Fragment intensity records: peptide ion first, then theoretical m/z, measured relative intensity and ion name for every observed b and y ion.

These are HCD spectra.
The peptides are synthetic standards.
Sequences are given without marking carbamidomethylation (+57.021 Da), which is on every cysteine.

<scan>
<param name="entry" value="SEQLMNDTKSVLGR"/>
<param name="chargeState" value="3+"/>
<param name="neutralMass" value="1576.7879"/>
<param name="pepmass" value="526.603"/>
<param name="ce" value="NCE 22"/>
<mz_values>173.116 175.119 217.082 232.140 266.166 330.214 345.140 345.224 380.737 438.251 444.293 458.225 495.272 524.242 531.325 560.793 567.758 589.265 617.335 681.364 745.885 760.468 818.335 875.495 919.383 989.537 1120.578 1134.510</mz_values>
<intensity_values>1 1 41 2 1 1 17 7 9 3 1 7 17 1 7 51 1 2 69 100 2 1 1 1 1 1 1 1</intensity_values>
<annotation>"y3²⁺" "y1" "b2" "y2" "y5²⁺" "y6²⁺" "b3" "y3" "y7²⁺" "y8²⁺" "y4" "b4" "y9²⁺" "b9²⁺" "y5" "y10²⁺" "b10²⁺" "b5" "y11²⁺" "y12²⁺" "y13²⁺" "y7" "b7" "y8" "b8" "y9" "y10" "b10"</annotation>
</scan>

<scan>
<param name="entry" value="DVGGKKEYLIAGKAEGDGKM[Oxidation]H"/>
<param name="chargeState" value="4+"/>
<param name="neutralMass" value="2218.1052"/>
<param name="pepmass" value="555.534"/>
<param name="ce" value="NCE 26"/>
<mz_values>156.077 215.103 244.618 303.112 330.642 372.842 395.163 410.536 430.682 448.231 488.229 495.766 523.240 552.308 558.759 615.301 650.003 660.277 669.011 671.843 688.686 702.033 714.378 715.904 753.375 789.320 860.357 866.449 877.441 881.943 959.007</mz_values>
<intensity_values>12 7 7 2 3 1 1 5 3 2 4 1 14 3 41 38 3 5 100 6 2 8 1 2 2 2 4 4 1 2 2</intensity_values>
<annotation>"y1" "b2" "y4²⁺" "y2" "y6²⁺" "y11³⁺" "y7²⁺" "y12³⁺" "y8²⁺" "y13³⁺" "y4" "b9²⁺" "y10²⁺" "b10²⁺" "y11²⁺" "y12²⁺" "y18³⁺" "y6" "y19³⁺" "y13²⁺" "b20³⁺" "y20³⁺" "b7" "b14²⁺" "y14²⁺" "y7" "y8" "b17²⁺" "b8" "y16²⁺" "b19²⁺"</annotation>
</scan>

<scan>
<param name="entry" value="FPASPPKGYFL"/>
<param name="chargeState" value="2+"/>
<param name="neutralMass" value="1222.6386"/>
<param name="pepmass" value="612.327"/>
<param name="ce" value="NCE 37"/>
<mz_values>132.102 245.128 279.170 316.166 363.203 403.198 411.231 500.250 538.792 627.350 724.403 725.398 782.420 821.456 908.488 945.483 979.525 1076.578 1092.551</mz_values>
<intensity_values>8 28 12 9 1 6 3 1 2 6 25 8 2 100 18 6 10 3 1</intensity_values>
<annotation>"y1" "b2" "y2" "b3" "b7²⁺" "b4" "y7²⁺" "b5" "y10²⁺" "y5" "y6" "b7" "b8" "y7" "y8" "b9" "y9" "y10" "b10"</annotation>
</scan>